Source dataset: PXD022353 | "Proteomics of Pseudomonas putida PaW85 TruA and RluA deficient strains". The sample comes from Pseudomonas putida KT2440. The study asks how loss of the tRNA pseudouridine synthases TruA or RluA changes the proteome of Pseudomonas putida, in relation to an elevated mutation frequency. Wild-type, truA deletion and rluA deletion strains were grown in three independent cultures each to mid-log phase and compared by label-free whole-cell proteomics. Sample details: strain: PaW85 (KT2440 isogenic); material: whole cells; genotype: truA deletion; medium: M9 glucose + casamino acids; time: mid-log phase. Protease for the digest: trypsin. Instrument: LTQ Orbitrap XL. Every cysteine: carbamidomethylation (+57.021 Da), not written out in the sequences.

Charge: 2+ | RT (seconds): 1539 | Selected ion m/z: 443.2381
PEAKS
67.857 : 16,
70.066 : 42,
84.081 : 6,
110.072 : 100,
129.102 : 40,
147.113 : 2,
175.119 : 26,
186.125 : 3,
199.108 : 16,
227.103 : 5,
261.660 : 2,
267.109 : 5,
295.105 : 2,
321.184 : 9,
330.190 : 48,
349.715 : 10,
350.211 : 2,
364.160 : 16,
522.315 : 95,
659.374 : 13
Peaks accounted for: {"175.119": "y1 +R", "522.315": "y4 +PLH", "261.660": "y4^2+", "659.374": "y5 +H", "330.190": "y5^2+", "227.103": "b2 +PE", "364.160": "b3 +H", "199.108": "a2", "267.109": "int EH", "70.066": "P immonium", "110.072": "H immonium"}
Putative peptide: PEHPLHR (confidence 0.85)
Modified residues: none
Chemical formula: C39H60N14O10
Theoretical neutral mass: 884.4617 Da
Precursor error: -0.0 ppm
Bonds covered: 3 of 6
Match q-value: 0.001
Protein match: Putative glucose-6-phosphate 1-epimerase (yeaD, Q88P33)
Species: Pseudomonas putida
Observed mass: 884.462 Da